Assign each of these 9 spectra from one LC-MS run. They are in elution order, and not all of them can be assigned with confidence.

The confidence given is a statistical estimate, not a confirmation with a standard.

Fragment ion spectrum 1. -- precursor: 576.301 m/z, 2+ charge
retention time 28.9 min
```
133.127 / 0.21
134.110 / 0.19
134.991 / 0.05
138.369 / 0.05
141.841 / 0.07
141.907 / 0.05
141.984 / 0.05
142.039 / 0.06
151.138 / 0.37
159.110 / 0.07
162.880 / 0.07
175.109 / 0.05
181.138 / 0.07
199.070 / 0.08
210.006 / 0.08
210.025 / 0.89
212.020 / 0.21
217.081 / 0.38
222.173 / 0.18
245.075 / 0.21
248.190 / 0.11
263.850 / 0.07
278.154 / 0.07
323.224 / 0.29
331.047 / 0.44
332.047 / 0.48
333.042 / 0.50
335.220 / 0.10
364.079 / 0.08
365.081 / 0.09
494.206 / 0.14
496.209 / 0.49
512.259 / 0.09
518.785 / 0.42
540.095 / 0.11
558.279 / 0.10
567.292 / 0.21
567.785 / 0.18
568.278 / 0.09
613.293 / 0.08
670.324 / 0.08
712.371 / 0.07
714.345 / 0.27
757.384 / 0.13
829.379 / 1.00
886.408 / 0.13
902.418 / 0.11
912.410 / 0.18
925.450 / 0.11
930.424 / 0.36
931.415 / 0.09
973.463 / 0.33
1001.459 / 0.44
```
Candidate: DR(+6.02)YATTDTAK(+4.03)
Assignment confidence: 0.99
Theoretical neutral mass: 1150.5864 Da
Ion assignments: y1+ 151.14, y2+ 222.17, y3+ 323.22, y9++ 518.79, b2+ 278.15, b4+ 512.26, b5+ 613.29, b6+ 714.35, b7+ 829.38, b8+ 930.42, b9+ 1001.46, y1-H2O+ 133.13, y1-NH3+ 134.11, b8-H2O+ 912.41, a9+ 973.46, parent-H2O++ 567.29, parent-NH3++ 567.79, TD-H2O internal 199.07, TD internal 217.08

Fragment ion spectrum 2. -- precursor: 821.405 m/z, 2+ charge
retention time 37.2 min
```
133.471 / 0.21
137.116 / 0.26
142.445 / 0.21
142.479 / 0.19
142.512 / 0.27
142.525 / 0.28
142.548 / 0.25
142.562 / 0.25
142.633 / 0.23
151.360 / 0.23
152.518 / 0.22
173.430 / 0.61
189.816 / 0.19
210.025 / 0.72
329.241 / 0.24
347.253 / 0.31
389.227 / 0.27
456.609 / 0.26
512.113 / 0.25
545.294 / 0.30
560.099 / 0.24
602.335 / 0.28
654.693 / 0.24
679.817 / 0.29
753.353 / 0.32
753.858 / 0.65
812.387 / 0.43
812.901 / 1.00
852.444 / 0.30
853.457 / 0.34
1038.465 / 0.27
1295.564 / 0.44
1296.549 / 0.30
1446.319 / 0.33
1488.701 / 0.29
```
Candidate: K(+8.01)PLSGNSNSSGSESFK(+8.01)
Assignment confidence: 0.60
Ion assignments: y3+ 389.23, y13+ 1295.56, y15++ 753.35, b3+ 347.25, y1-H2O+ 137.12, b3-H2O+ 329.24, parent-H2O++ 812.39, parent-NH3++ 812.90

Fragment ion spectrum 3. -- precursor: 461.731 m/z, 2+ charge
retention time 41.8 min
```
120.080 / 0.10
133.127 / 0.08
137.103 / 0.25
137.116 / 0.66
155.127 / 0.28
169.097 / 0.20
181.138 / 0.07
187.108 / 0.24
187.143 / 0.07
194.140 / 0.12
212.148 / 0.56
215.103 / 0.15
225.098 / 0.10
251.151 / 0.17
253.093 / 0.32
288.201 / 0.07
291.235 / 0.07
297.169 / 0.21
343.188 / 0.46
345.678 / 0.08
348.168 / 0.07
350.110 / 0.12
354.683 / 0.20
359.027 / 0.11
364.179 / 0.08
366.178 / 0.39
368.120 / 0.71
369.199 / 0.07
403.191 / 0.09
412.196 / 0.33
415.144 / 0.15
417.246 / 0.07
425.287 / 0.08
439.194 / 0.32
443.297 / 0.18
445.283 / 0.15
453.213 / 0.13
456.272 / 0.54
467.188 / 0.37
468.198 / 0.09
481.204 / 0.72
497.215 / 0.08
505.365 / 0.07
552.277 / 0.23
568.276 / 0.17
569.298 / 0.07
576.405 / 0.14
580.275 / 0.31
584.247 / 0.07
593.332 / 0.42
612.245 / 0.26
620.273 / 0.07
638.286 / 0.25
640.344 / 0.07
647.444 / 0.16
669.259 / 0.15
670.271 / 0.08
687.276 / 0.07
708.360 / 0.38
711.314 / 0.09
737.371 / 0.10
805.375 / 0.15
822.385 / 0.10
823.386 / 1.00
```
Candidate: VDDHLMGK(+8.01)
Assignment confidence: 0.99
Theoretical neutral mass: 921.4470 Da
Ion assignments: y1+ 155.13, y2+ 212.15, y3+ 343.19, y4+ 456.27, y5+ 593.33, y5++ 297.17, y6+ 708.36, y6++ 354.68, y7+ 823.39, y7++ 412.20, b2+ 215.10, b4+ 467.19, b5+ 580.28, b6+ 711.31, y1-H2O+ 137.12, y2-H2O+ 194.14, y6-H2O++ 345.68, y7-H2O+ 805.38, y7-H2O++ 403.19, a2+ 187.11, a4+ 439.19, a5+ 552.28, parent-NH3++ 453.21, DH-CO internal 225.10, HL internal 251.15, DH internal 253.09, DHL internal 366.18, DDH internal 368.12, DDHL internal 481.20, DHLM internal 497.22

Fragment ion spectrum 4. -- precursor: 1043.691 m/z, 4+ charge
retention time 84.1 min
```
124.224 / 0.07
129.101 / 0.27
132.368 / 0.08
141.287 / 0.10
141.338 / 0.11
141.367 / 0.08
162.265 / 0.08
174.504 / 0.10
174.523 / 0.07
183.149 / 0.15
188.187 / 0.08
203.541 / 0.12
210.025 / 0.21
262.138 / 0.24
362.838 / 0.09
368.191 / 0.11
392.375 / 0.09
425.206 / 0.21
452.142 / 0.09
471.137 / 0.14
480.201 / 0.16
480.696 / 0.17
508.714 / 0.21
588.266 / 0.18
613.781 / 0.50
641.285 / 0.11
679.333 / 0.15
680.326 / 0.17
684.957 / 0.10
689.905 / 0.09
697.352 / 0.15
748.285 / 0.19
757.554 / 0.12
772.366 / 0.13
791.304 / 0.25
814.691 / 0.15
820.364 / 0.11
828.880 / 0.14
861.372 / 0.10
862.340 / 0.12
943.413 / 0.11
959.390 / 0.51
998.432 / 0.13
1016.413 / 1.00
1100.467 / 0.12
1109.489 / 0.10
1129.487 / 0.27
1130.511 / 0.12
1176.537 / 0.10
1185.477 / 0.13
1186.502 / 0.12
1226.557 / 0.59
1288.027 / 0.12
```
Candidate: QEKPVN(+0.98)GEDKGDSGVDTQNSEGNADEEDPLGPNC(+57.02)YYDK
Assignment confidence: 0.85
Theoretical neutral mass: 4170.7356 Da
Ion assignments: y2+ 262.14, y3+ 425.21, y4+ 588.27, y5+ 748.29, y6+ 862.34, y7+ 959.39, y7++ 480.20, y8+ 1016.41, y8++ 508.71, y9+ 1129.49, y10+ 1226.56, y10++ 613.78, b6+ 697.35, b9+ 998.43, b16++ 828.88, b18++ 943.41, y1-H2O+ 129.10, b3-H2O+ 368.19, b6-H2O+ 679.33, b6-NH3+ 680.33, b10-NH3+ 1109.49, b12-NH3++ 641.29, b16-NH3++ 820.36

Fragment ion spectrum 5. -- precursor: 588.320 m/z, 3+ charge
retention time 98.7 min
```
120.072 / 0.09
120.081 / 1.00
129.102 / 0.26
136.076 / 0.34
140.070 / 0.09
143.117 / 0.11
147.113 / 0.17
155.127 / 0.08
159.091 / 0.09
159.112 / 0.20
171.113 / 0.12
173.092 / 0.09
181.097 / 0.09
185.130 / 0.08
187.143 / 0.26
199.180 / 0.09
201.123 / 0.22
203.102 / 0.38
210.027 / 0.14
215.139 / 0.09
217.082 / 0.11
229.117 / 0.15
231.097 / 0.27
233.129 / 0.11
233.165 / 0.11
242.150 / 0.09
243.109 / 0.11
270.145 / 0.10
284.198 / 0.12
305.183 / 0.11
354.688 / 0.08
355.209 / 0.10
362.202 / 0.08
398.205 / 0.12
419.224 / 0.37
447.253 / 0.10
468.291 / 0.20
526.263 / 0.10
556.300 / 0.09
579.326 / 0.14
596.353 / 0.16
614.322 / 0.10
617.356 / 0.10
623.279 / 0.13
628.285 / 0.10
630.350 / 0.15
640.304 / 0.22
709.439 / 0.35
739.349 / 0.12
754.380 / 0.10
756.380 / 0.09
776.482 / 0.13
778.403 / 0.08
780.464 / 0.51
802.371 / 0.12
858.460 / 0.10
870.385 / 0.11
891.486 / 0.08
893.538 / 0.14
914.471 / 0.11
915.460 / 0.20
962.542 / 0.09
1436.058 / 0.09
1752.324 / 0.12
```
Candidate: TEPTAQQNLALQLAEK(+8.01)
Assignment confidence: 0.99
Theoretical neutral mass: 1761.9352 Da
Ion assignments: y1+ 155.13, y3+ 355.21, y4+ 468.29, y5+ 596.35, y6+ 709.44, y7+ 780.46, y8+ 893.54, b2+ 231.10, b6+ 628.29, b8+ 870.39, y5-NH3+ 579.33, a2+ 203.10, PTA internal 270.15, PTAQ internal 398.21, PTAQQ internal 526.26, PTAQQN internal 640.30

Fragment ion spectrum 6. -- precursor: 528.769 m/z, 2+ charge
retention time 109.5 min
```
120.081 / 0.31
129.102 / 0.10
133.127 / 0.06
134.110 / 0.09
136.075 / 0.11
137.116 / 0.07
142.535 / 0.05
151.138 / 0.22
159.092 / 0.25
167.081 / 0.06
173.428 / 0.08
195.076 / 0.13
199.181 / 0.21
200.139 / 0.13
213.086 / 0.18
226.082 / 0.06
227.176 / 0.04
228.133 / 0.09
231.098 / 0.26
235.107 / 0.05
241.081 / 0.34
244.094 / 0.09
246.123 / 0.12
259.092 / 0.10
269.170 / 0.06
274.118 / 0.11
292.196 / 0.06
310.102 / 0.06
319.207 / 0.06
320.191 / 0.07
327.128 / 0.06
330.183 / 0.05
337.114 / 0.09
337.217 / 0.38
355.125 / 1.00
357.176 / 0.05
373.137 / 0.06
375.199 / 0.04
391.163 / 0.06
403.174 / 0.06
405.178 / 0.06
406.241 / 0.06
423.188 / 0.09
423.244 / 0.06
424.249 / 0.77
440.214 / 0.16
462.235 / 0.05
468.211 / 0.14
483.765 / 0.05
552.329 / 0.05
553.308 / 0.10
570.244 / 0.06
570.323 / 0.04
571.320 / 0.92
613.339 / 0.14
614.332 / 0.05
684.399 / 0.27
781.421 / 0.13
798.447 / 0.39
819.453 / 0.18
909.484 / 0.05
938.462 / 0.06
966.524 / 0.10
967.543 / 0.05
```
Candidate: EENLFSWK(+4.03)
Assignment confidence: 0.99
Theoretical neutral mass: 1055.5226 Da
Ion assignments: y1+ 151.14, y2+ 337.22, y3+ 424.25, y4+ 571.32, y5+ 684.40, y6+ 798.45, b2+ 259.09, b3+ 373.14, y1-H2O+ 133.13, y1-NH3+ 134.11, y2-H2O+ 319.21, y2-NH3+ 320.19, y3-H2O+ 406.24, y4-H2O+ 553.31, y6-NH3+ 781.42, y7-H2O+ 909.48, b2-H2O+ 241.08, b3-H2O+ 355.13, b4-H2O+ 468.21, a2+ 231.10, NL-CO internal 200.14, EN-H2O internal 226.08, NL internal 228.13, FS internal 235.11, EN internal 244.09, SW-CO internal 246.12, SW internal 274.12, ENL internal 357.18, NLFS internal 462.24, immonium F 120.08, immonium W 159.09

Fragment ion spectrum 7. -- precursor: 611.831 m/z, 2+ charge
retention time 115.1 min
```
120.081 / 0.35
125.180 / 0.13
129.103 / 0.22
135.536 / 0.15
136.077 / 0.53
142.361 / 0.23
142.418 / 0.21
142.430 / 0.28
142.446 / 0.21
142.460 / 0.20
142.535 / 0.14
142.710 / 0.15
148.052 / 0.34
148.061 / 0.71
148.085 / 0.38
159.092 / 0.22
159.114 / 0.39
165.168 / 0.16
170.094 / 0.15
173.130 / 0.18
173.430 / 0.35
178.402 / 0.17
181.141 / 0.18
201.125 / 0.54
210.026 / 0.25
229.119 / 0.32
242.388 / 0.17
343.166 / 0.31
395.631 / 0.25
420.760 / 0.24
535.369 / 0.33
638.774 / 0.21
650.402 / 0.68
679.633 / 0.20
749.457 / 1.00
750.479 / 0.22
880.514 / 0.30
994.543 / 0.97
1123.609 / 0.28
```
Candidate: VENMVDQLLR(+6.02)
Assignment confidence: 0.99
Theoretical neutral mass: 1221.6483 Da
Ion assignments: y1+ 181.14, y4+ 535.37, y5+ 650.40, y6+ 749.46, y7+ 880.51, y8+ 994.54, y9+ 1123.61, b2+ 229.12, b3+ 343.17, a2+ 201.13

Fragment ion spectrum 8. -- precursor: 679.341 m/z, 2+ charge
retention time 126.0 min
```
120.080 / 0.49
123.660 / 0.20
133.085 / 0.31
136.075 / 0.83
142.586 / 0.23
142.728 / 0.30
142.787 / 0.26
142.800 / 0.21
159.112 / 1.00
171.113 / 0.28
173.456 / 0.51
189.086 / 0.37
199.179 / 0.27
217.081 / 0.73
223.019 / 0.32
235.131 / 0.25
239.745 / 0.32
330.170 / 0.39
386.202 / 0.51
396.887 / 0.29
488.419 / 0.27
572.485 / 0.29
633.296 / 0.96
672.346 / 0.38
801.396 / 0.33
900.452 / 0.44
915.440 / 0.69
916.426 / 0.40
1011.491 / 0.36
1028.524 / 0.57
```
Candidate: SELLNELMDSAK(+8.01)
Assignment confidence: 0.90
Theoretical neutral mass: 1356.6686 Da
Ion assignments: y6+ 672.35, y7+ 801.40, y8+ 915.44, y9+ 1028.52, b2+ 217.08, b3+ 330.17, y9-NH3+ 1011.49, a2+ 189.09

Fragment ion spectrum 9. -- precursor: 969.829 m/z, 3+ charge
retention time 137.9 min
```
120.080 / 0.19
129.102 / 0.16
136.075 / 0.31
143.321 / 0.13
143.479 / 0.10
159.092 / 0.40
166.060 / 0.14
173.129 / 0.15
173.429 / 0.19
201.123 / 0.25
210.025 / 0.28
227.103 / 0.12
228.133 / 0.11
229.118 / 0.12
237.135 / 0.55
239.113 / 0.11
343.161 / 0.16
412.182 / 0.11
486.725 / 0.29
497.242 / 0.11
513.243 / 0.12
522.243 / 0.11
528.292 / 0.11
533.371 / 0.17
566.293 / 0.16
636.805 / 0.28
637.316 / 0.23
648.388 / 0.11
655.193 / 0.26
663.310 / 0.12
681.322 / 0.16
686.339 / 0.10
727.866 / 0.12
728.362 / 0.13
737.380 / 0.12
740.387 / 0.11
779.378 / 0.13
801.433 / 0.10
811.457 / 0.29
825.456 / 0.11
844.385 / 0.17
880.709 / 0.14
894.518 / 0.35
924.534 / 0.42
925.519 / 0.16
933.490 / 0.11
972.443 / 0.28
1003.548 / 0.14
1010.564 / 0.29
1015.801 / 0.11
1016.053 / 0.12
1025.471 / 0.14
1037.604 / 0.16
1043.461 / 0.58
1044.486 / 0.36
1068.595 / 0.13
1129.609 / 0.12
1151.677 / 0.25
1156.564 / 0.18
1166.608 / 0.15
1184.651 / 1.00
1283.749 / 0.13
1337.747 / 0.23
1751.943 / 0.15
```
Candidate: VHTVEDYQAIVDAEWNILYDK(+8.01)LEK(+8.01)
Assignment confidence: 0.99
Theoretical neutral mass: 2906.4673 Da
Ion assignments: y5+ 648.39, y6+ 811.46, y7+ 924.53, y9+ 1151.68, y10+ 1337.75, b2+ 237.14, b5+ 566.29, b6+ 681.32, b7+ 844.39, b8+ 972.44, b8++ 486.73, b9++ 522.24, b10+ 1156.56, b6-H2O+ 663.31, b9-H2O+ 1025.47, b9-H2O++ 513.24, TV-CO internal 173.13, TV internal 201.12, NI internal 228.13, VE internal 229.12, HT internal 239.11, LYDK(+8.01) internal 528.29, immonium Y 136.08, immonium W 159.09

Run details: This sample is of Homo sapiens origin. Triplex SILAC HEK293T, PP7-tagged RNA baits captured with PCP-3xFLAG on M2 FLAG beads; on-bead DTT reduction and trypsin digestion; 50 cm PepMap C18 nano-LC, 180 min gradient; Orbitrap Fusion. The sample: strain: HEK293T; material: cells; extract: FLAG pull-down of PP7-tagged RNA. The proteins had been digested by trypsin. Setup: Orbitrap Fusion, HCD.